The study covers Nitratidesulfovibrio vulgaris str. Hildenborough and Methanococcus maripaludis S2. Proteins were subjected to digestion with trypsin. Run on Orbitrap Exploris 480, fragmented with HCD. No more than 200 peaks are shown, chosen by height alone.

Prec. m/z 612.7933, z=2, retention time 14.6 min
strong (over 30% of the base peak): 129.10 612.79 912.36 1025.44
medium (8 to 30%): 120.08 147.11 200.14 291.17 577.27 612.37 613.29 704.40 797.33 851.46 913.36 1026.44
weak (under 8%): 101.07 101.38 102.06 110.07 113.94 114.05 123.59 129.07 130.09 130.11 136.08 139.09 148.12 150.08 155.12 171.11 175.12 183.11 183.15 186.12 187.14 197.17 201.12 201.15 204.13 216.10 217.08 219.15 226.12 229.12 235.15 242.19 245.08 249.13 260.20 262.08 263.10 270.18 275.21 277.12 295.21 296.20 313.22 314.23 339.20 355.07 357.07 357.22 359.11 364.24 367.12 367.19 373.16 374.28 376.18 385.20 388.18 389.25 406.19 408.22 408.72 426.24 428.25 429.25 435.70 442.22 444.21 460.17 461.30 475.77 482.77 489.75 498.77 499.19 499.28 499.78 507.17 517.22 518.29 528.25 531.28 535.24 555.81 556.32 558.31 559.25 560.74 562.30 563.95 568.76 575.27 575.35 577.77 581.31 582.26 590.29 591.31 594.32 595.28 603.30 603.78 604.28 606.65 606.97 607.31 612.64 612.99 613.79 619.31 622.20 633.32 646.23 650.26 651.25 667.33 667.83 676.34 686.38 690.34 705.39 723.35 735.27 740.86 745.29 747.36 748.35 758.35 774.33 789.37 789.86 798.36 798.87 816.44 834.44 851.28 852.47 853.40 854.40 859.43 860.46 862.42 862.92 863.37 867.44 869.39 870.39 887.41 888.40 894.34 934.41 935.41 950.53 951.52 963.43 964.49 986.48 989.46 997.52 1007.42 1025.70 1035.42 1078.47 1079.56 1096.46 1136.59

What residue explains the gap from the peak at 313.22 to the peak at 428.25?
Spacing 115.03 -> aspartate (D), residue mass 115.03.

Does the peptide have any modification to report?
Negative.

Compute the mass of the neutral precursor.
Computed: 1223.572 Da. Method: (m/z − 1.00728) × 2.

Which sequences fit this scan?
AKLDFDEDSGK
Reliability: confident

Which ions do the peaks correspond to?
- 129.10: y1-H2O+
- 1025.44: y9+
- 612.79: precursor++
- 912.36: y8+
- 613.29: precursor++ iso1
- 200.14: b2+
- 577.27: y10++
- 1026.44: y9+ iso1
- 797.33: y7+
- 291.17: y3+
- 147.11: y1+
- 913.36: y8+ iso1
- 120.08: imm(F)
- 535.24: y5+
- 650.26: y6+
- 313.22: b3+
- 295.21: b3-H2O+
- 406.19: y4+
- 577.77: y10++ iso1
- 428.25: b4+
- 934.41: b8+
- 183.11: b2-NH3+
- 204.13: y2+
- 130.09: y1-NH3+
- 604.28: precursor-NH3++
- 130.11: y1-H2O+ iso1
- 603.78: precursor-H2O++
- 102.06: imm(E)
- 568.76: y10-NH3++
- 201.12: int. LD-CO
- 229.12: int. LD
- 242.19: int. KL
- 245.08: int. DE
- 186.12: y2-H2O+
- 296.20: b3-NH3+
- 517.22: y5-H2O+
- 148.12: y1+ iso1
- 429.25: b4+ iso1
- 613.79: precursor++ iso2
- 1078.47: b10+
- 217.08: int. DE-CO
- 314.23: b3+ iso1
- 263.10: int. DF
- 201.15: b2+ iso1
- 388.18: y4-H2O+

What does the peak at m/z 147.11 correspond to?
m/z 147.11 is labelled y1+, which refers to the last residue (K), charge 1+.

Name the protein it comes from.
S-layer protein (slp, Q6M088, Methanococcus maripaludis), residues 437 to 447.